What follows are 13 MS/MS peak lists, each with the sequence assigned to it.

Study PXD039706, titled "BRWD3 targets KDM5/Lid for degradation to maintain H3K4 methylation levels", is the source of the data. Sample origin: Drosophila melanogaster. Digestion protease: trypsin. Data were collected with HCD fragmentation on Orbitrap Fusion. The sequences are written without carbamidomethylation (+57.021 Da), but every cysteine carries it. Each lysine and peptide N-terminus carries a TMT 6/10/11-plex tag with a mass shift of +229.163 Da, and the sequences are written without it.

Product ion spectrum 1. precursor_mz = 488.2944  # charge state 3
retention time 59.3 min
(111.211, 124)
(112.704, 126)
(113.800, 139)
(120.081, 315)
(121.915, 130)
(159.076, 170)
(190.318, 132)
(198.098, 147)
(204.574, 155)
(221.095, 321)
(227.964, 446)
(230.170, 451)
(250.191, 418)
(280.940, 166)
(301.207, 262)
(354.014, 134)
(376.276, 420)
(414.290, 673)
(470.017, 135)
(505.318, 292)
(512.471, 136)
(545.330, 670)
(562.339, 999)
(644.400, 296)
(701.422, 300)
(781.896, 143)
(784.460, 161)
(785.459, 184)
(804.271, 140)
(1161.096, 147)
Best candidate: AIMVGTVGEK [0.99]
Assignments:
- y3, 562.339
- b2, 414.290
- b3, 545.330
- whole tag, 230.170
- y1, 376.276
- b5, 701.422
- b4, 644.400
- y2, 505.318
- b1, 301.207
- GT internal, 159.076
- b6-18, 784.460

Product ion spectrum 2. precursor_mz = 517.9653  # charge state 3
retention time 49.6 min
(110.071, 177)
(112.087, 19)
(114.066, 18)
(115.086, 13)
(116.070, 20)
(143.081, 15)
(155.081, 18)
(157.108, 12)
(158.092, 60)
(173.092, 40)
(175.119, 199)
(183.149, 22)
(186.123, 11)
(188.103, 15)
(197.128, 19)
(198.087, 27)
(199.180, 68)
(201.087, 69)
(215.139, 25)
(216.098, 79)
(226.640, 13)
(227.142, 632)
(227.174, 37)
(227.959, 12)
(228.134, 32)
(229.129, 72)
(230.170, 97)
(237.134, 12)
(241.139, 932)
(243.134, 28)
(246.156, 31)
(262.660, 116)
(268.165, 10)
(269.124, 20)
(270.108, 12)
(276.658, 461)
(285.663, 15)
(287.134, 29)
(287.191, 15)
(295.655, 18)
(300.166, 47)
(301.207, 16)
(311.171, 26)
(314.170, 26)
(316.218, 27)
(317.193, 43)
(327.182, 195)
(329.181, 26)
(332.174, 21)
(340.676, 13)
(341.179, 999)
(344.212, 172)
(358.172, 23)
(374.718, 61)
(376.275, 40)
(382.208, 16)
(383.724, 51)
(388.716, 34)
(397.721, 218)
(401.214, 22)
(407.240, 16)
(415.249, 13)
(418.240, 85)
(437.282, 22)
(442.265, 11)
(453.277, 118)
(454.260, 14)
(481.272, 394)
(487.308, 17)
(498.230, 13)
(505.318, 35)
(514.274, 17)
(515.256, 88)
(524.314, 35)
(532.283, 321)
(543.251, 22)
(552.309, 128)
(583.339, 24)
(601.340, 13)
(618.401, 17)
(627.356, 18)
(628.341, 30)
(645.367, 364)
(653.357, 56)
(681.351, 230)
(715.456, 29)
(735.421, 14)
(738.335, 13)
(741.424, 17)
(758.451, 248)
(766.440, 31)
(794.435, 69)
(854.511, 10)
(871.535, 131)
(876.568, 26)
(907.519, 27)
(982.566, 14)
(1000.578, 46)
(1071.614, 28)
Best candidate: GGHAELLINTAAR [0.99]
Assignments:
- b5^2, 341.179
- b3^2, 241.139
- b4^2, 276.658
- b3, 481.272
- y6, 645.367
- y5, 532.283
- y7, 758.451
- b5, 681.351
- b6^2, 397.721
- y1, 175.119
- imm H, 110.071
- b2, 344.212
- y8, 871.535
- b4, 552.309
- a3, 453.277
- whole tag, 230.170
- y5-17, 515.256
- y4, 418.240
- NT internal, 216.098
- y2-17, 229.129
- b6, 794.435
- AE internal, 201.087
- LL-28 internal, 199.180
- y1-17, 158.092
- a5, 653.357
- y3-17, 300.166
- y9, 1000.578
- y3, 317.193
- TA internal, 173.092
- LL internal, 227.174
- a4, 524.314
- b6-18^2, 388.716
- IN internal, 228.134
- a6, 766.440
- y2, 246.156
- y6-17, 628.341
- NTA internal, 287.134
- y10, 1071.614
- EL internal, 243.134
- a2, 316.218
- NT-18 internal, 198.087
- b7, 907.519
- INT-18 internal, 311.171
- AEL internal, 314.170
- INT internal, 329.181
- EL-28 internal, 215.139
- NTAA internal, 358.172
- y4-17, 401.214
- b5-18^2, 332.174
- NTA-18 internal, 269.124
- imm R-17, 112.087
- TA-18 internal, 155.081
- y6-18, 627.356
- y5-18, 514.274
- y7-17, 741.424
- NT-28 internal, 188.103
- b1, 287.191
- AA internal, 143.081
- y9-18, 982.566
- b7^2, 454.260
- AA-28 internal, 115.086
- y1-18, 157.108
- LINT internal, 442.265
- y8-17, 854.511

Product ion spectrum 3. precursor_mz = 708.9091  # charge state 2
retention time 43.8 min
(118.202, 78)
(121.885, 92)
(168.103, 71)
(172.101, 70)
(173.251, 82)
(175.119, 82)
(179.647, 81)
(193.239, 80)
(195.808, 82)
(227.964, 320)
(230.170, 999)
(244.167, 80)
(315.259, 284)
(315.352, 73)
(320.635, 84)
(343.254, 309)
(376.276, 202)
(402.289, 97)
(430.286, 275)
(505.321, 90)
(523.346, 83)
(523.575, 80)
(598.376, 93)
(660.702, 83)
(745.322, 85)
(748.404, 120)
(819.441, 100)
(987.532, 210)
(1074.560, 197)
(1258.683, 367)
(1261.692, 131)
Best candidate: ISPAANEEK [0.99]
Assignments:
- whole tag, 230.170
- b1, 343.254
- a1, 315.259
- b2, 430.286
- y7, 987.532
- y1, 376.276
- y8, 1074.560
- y4, 748.404
- y5, 819.441
- a2, 402.289
- b4, 598.376
- y2, 505.321

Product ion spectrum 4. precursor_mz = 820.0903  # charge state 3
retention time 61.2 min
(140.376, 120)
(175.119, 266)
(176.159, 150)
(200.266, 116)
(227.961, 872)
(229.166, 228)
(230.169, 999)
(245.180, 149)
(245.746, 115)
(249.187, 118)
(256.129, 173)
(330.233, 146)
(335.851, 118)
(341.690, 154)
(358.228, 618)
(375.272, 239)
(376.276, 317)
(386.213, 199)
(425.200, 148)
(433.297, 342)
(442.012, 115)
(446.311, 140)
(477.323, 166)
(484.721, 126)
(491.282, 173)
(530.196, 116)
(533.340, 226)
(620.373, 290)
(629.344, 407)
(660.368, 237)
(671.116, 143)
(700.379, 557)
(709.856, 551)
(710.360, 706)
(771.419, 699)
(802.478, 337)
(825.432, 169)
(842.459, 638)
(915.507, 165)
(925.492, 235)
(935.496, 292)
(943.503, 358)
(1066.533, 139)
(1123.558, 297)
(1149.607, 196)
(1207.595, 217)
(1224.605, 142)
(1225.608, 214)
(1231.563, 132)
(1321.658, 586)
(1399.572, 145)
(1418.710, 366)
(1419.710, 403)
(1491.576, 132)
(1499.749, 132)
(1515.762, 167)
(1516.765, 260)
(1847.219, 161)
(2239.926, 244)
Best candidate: QPSSAAATPPPTGMGFASSTPLR [0.99]
Assignments:
- whole tag, 230.169
- y14^2 M+1, 710.360
- b6, 771.419
- b7, 842.459
- b1, 358.228
- y13, 1321.658
- b5, 700.379
- y14^2, 709.856
- b4, 629.344
- y14 M+1, 1419.710
- y14, 1418.710
- b8, 943.503
- y11, 1123.558
- y9, 935.496
- y1, 175.119
- y15 M+1, 1516.765
- y6, 660.368
- b8-18, 925.492
- y12 M+1, 1225.608
- PTG internal, 256.129
- b7-17, 825.432
- y15, 1515.762
- a8, 915.507
- a1, 330.233
- y12, 1224.605
- y10, 1066.533

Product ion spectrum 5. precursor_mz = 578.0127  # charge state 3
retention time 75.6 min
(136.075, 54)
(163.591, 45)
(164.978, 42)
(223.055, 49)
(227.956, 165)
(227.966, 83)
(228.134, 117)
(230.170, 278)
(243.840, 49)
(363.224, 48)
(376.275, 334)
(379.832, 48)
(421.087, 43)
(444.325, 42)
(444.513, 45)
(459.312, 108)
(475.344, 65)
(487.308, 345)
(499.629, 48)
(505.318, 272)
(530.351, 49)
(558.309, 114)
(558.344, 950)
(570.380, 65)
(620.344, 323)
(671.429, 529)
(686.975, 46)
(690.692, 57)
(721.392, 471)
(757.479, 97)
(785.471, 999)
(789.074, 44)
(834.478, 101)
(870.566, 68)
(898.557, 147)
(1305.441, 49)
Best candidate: SGIAINLITDEK [0.99]
Assignments:
- b6, 785.471
- b4, 558.344
- b5, 671.429
- y4, 721.392
- b3, 487.308
- y1, 376.275
- y3, 620.344
- whole tag, 230.170
- y2, 505.318
- b7, 898.557
- IN internal, 228.134
- a3, 459.312
- y5, 834.478
- a6, 757.479
- a7, 870.566
- a4, 530.351

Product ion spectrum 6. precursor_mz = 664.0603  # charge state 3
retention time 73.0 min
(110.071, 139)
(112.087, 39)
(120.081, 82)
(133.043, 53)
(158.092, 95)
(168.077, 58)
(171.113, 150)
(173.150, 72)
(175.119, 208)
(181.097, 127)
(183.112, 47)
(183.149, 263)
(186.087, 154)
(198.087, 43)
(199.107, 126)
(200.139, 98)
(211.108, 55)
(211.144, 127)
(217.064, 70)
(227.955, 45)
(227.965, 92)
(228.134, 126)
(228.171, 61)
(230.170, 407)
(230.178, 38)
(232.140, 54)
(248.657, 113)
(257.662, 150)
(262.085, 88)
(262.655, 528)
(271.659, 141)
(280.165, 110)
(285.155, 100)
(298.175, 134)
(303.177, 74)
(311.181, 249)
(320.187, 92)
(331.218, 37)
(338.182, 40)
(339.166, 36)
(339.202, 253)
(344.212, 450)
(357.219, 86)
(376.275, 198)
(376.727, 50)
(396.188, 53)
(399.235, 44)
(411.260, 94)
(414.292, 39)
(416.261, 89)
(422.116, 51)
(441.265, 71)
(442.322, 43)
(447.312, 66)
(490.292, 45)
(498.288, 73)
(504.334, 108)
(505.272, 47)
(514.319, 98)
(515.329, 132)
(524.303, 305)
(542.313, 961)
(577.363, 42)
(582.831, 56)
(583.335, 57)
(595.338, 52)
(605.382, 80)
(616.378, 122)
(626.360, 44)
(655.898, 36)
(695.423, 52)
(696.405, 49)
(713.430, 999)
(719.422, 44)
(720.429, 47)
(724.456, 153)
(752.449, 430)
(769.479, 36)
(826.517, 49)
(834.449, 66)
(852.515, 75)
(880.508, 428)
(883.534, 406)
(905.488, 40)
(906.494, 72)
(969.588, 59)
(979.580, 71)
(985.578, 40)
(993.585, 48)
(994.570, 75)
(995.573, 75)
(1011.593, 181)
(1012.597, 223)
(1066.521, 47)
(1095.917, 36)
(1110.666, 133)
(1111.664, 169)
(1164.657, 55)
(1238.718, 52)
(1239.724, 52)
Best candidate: NPTPIQVQGLPTVLAGR [0.99]
Assignments:
- y7, 713.430
- b3, 542.313
- b1, 344.212
- b5, 752.449
- b6, 880.508
- whole tag, 230.170
- y9, 883.534
- b3-18, 524.303
- PI-28 internal, 183.149
- PIQ internal, 339.202
- y10 M+1, 1012.597
- y1, 175.119
- y10, 1011.593
- y11 M+1, 1111.664
- QG internal, 186.087
- a5, 724.456
- GL internal, 171.113
- PTV internal, 298.175
- y11, 1110.666
- y5, 515.329
- PI internal, 211.144
- PT-18 internal, 181.097
- PT internal, 199.107
- QV internal, 228.134
- y6, 616.378
- PTV-18 internal, 280.165
- VQG internal, 285.155
- a3, 514.319
- QV-28 internal, 200.139
- y1-17, 158.092
- LPTV internal, 411.260
- y4, 416.261
- y7^2, 357.219
- a6, 852.515
- y10-17 M+1, 995.573
- y10-17, 994.570
- y3, 303.177
- b2, 441.265
- b7, 979.580
- b9, 1164.657
- y2, 232.140
- y12 M+1, 1239.724
- y7-18, 695.423
- y12, 1238.718
- y8, 826.517
- y7-17, 696.405
- y10-18, 993.585
- y4-17, 399.235
- imm R-17, 112.087

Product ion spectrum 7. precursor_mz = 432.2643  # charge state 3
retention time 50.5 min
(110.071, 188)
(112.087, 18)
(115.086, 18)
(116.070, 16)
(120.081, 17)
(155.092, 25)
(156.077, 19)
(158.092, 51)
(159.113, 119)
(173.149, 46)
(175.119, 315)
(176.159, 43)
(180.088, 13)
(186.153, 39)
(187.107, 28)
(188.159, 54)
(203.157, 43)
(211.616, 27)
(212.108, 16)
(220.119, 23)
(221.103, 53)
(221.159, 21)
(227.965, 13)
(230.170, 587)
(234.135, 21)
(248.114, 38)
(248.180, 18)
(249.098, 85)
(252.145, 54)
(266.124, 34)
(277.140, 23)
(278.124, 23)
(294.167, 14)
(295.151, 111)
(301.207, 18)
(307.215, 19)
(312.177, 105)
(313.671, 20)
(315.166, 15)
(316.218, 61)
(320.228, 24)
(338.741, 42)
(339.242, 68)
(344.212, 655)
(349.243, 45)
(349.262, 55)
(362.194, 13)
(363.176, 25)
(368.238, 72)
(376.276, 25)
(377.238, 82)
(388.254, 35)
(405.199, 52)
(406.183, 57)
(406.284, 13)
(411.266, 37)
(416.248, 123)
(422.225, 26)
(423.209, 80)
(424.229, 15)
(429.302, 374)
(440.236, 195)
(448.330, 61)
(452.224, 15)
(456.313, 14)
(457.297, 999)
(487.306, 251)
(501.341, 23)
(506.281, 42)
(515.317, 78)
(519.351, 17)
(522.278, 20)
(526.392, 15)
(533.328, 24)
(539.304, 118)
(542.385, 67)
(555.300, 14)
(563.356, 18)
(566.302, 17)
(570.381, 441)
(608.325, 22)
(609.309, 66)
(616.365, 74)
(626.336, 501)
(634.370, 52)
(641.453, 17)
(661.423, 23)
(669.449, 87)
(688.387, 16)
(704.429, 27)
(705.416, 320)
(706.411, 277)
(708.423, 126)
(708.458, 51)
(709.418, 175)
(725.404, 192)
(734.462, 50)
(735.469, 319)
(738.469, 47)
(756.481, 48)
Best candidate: NLLVSVQHR [0.99]
Assignments:
- b2, 457.297
- b1, 344.212
- whole tag, 230.170
- y5, 626.336
- b3, 570.381
- a2, 429.302
- y1, 175.119
- y3, 440.236
- y6, 725.404
- imm H, 110.071
- VS-28 internal, 159.113
- y4, 539.304
- y2-17, 295.151
- y2, 312.177
- b4, 669.449
- y3-17, 423.209
- a3, 542.385
- y5-17, 609.309
- a1, 316.218
- y1-17, 158.092
- b5, 756.481
- b5-18, 738.469
- QH internal, 266.124
- VS internal, 187.107
- y3-18, 422.225
- y5-18, 608.325
- y5^2, 313.671
- y4-17, 522.278
- imm R-17, 112.087
- a4, 641.453
- y3-17^2, 212.108
- SVQH internal, 452.224
- SVQ internal, 315.166
- y2-18, 294.167

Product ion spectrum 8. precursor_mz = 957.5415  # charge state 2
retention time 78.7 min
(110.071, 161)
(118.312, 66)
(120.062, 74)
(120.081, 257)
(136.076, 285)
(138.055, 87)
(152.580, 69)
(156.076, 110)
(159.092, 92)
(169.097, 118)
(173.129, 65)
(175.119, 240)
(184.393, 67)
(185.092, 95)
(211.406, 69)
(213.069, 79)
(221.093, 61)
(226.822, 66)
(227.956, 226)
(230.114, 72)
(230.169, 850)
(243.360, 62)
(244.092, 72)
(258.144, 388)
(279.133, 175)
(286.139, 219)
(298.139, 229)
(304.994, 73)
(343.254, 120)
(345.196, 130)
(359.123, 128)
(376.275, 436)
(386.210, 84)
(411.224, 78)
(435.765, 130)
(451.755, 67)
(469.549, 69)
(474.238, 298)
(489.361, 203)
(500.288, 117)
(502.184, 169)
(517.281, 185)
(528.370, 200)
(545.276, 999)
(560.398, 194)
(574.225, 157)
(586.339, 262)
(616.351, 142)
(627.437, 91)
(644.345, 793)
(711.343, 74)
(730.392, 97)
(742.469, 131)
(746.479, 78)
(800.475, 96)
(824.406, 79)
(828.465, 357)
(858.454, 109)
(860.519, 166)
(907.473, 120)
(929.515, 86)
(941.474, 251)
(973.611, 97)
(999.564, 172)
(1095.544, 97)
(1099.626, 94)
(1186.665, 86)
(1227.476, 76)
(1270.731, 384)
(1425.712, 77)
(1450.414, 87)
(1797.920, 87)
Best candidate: DEAVPAEINWALK [0.99]
Assignments:
- b3, 545.276
- whole tag, 230.169
- b4, 644.345
- y1, 376.275
- y9, 1270.731
- b2, 474.238
- b7, 941.474
- PAE internal, 298.139
- y2, 489.361
- y3, 560.398
- a3, 517.281
- y5, 860.519
- a4, 616.351
- b1, 345.196
- y6, 973.611
- imm W, 159.092
- y4, 746.479
- PAEI internal, 411.224
- b11, 1425.712
- PAEINW internal, 711.343

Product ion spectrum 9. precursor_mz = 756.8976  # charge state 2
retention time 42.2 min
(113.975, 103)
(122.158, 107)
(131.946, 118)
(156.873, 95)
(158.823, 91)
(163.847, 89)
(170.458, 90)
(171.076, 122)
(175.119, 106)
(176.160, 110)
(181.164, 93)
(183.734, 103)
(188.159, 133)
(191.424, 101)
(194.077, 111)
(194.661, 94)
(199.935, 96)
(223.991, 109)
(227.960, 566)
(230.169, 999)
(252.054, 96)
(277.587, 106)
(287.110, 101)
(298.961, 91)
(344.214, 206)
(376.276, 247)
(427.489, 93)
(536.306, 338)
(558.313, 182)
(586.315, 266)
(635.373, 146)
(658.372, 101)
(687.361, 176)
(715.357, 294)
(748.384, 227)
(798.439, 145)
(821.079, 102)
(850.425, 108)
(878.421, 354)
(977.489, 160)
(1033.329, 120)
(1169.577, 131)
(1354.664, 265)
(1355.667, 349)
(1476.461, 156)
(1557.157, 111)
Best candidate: NNQEYVCK [0.99]
Assignments:
- whole tag, 230.169
- b5, 878.421
- y2, 536.306
- b4, 715.357
- b3, 586.315
- y1, 376.276
- precursor-17^2, 748.384
- b1, 344.214
- a4, 687.361
- b6, 977.489
- y3, 635.373
- y4, 798.439
- y7, 1169.577
- a5, 850.425

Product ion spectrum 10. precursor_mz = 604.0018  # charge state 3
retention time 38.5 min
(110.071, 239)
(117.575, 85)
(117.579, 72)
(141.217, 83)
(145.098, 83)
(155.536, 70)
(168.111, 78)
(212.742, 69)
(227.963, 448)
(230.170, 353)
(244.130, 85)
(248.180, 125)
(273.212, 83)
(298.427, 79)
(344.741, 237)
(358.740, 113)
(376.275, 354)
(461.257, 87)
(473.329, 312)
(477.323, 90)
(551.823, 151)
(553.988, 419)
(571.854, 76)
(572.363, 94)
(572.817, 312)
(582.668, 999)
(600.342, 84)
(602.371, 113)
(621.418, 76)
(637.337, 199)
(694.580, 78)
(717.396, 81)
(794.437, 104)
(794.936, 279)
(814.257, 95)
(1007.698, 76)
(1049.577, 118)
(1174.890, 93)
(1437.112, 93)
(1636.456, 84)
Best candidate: KEM(ox)ETDEPK [0.90]
Assignments:
- precursor-64^3, 582.668
- y1, 376.275
- whole tag, 230.170
- y2, 473.329
- b2^2, 358.740
- y3, 602.371
- y4, 717.396

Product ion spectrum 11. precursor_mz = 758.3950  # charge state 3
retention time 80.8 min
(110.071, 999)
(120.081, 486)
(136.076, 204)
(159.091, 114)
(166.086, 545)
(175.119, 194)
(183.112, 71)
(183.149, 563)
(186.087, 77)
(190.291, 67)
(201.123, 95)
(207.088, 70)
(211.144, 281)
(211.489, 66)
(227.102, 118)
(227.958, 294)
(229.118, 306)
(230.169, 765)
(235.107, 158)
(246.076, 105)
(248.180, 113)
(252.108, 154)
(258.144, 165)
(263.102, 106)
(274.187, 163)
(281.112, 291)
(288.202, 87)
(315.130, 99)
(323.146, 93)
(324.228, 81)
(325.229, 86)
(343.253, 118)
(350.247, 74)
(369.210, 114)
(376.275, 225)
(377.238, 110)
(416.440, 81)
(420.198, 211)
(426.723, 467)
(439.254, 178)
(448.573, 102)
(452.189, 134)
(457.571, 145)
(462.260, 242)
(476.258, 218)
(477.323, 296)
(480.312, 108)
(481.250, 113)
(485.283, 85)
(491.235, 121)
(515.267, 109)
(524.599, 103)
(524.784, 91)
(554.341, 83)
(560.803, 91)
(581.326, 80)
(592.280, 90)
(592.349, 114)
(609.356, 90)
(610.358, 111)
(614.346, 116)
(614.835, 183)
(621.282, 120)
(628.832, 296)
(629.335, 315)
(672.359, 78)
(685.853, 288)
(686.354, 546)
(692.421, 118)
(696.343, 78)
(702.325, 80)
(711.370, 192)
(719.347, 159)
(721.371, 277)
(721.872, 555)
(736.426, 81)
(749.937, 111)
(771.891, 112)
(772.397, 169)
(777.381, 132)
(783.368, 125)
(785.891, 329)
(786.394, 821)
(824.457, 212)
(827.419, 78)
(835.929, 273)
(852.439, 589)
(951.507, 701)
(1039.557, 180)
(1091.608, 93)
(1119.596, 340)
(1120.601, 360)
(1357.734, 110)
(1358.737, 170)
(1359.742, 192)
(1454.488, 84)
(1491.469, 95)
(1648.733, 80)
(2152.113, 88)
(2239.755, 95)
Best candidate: LHEQDVPAHNAEVPLLDF [0.99]
Assignments:
- imm H, 110.071
- whole tag, 230.169
- b6, 951.507
- b5, 852.439
- y1, 166.086
- imm F, 120.081
- b5^2, 426.723
- b8 M+1, 1120.601
- b8, 1119.596
- b12^2, 785.891
- b9^2 M+1, 629.335
- b9^2, 628.832
- y2, 281.112
- b10^2, 685.853
- b11^2, 721.371
- b6^2, 476.258
- PAHN internal, 420.198
- y13^2, 711.370
- EVPL internal, 439.254
- HNAE internal, 452.189
- b12-17^2, 777.381
- PAHNA internal, 491.235
- b1, 343.253
- b4^2, 369.210
- b2, 480.312
- y2-18, 263.102
- NAE internal, 315.130
- AHN internal, 323.146
- a8, 1091.608
- b7^2, 524.784
- b3, 609.356
- PLL internal, 324.228

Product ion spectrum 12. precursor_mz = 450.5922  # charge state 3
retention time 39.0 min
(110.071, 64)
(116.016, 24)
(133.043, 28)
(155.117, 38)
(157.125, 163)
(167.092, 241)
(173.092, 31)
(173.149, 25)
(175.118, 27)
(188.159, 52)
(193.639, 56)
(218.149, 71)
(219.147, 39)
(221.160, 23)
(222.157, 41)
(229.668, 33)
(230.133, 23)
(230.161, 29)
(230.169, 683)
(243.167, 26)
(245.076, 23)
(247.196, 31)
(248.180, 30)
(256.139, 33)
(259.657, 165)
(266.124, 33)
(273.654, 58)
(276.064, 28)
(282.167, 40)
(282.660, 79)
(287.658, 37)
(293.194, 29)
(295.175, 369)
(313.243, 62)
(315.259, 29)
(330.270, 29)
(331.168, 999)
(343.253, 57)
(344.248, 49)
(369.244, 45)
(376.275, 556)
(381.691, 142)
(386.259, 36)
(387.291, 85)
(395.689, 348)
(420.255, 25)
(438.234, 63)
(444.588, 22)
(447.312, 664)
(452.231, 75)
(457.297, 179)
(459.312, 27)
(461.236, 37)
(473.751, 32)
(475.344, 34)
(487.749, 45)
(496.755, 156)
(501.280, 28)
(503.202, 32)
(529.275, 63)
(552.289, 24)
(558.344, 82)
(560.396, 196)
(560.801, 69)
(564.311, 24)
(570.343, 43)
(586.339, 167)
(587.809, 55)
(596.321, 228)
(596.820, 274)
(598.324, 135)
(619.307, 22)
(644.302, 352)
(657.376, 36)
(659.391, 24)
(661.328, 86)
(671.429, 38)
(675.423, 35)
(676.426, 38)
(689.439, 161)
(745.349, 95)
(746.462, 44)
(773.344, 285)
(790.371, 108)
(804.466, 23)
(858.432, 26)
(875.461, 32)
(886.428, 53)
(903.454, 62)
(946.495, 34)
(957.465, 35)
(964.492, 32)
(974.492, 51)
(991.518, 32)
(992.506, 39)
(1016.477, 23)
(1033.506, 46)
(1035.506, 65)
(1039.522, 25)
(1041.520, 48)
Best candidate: RCDELAK [0.99]
Assignments:
- b3^2, 331.168
- whole tag, 230.169
- y2, 447.312
- y1, 376.275
- b3-17, 644.302
- b4^2, 395.689
- b4-17, 773.344
- y3, 560.396
- y4, 689.439
- b4, 790.371
- b3, 661.328
- b5^2, 452.231
- b2-17, 529.275
- b5, 903.454
- b2^2, 273.654
- b1^2, 193.639
- b5-17, 886.428
- b6, 974.492
- b6^2, 487.749
- y4-18, 671.429
- b6-17, 957.465
- a6, 946.495
- y6-18^2, 473.751
- a5, 875.461
- y6, 964.492
- CD internal, 276.064
- imm C(cam), 133.043
- DE internal, 245.076
- y5, 804.466
- precursor-18^3, 444.588

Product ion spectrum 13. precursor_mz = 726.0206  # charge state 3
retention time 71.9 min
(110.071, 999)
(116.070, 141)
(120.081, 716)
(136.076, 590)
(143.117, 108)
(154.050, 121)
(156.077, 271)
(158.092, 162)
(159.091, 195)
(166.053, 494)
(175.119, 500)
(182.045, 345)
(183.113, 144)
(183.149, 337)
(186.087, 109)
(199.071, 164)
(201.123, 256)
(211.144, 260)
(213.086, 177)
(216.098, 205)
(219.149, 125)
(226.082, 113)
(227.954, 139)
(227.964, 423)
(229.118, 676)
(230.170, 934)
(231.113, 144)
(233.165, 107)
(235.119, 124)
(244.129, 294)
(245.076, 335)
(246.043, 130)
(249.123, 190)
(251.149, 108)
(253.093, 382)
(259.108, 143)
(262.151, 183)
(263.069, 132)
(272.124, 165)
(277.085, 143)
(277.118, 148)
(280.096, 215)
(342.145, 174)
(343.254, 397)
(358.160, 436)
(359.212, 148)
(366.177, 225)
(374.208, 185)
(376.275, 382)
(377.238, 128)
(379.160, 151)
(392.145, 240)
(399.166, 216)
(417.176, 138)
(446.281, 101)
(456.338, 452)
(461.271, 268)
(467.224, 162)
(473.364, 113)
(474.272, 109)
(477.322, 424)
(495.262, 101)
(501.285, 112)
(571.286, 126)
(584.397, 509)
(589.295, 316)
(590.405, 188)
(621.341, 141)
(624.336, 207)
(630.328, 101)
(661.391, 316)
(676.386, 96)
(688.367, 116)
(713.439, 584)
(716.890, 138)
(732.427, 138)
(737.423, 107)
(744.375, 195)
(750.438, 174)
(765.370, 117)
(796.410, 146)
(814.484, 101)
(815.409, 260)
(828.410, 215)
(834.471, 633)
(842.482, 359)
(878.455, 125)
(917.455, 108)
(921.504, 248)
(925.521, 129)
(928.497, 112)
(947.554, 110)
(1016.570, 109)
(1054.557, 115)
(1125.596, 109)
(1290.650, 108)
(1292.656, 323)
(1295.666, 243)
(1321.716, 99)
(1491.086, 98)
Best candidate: LLQEEM(ox)EATLHDIQNM(ox) [0.99]
Assignments:
- imm H, 110.071
- whole tag, 230.170
- b4, 713.439
- b3, 584.397
- y1, 166.053
- b2, 456.338
- b1, 343.254
- b5, 842.482
- y2, 280.096
- b12^2, 828.410
- y2-64, 216.098
- y2-17, 263.069
- b6-64, 925.521
- b7-64, 1054.557
- b8-64, 1125.596
- b9, 1290.650
- a5, 814.484